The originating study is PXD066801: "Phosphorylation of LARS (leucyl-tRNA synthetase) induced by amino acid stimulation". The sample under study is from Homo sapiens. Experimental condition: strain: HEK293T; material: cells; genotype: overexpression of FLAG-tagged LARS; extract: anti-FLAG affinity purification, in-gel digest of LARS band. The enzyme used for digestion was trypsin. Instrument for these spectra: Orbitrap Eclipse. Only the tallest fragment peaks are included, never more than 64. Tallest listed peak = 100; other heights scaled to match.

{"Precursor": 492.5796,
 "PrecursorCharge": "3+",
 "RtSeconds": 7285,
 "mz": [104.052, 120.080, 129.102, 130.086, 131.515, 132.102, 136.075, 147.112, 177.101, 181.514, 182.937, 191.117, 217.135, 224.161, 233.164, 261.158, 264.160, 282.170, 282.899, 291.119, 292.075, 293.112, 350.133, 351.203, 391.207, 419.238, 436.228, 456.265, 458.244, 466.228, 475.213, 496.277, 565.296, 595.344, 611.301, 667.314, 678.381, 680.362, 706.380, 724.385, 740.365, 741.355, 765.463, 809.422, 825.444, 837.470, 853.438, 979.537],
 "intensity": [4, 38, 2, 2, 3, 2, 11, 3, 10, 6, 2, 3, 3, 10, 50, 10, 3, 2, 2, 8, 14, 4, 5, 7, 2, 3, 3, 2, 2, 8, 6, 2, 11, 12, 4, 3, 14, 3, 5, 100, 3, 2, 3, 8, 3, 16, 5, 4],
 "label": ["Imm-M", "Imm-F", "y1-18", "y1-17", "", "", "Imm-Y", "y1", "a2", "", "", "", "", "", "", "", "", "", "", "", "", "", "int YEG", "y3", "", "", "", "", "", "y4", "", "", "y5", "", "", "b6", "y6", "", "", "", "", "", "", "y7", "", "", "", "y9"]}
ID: GFYEGIMLVDGFK
Reliability: 99%
Competing matches: nothing close
Mods: none
Formula: C70H102N14O19S
Precursor mass error: +0.2 ppm
Share of listed intensity explained: 30%
Bonds covered: 7 of 12
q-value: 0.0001
Species: Homo sapiens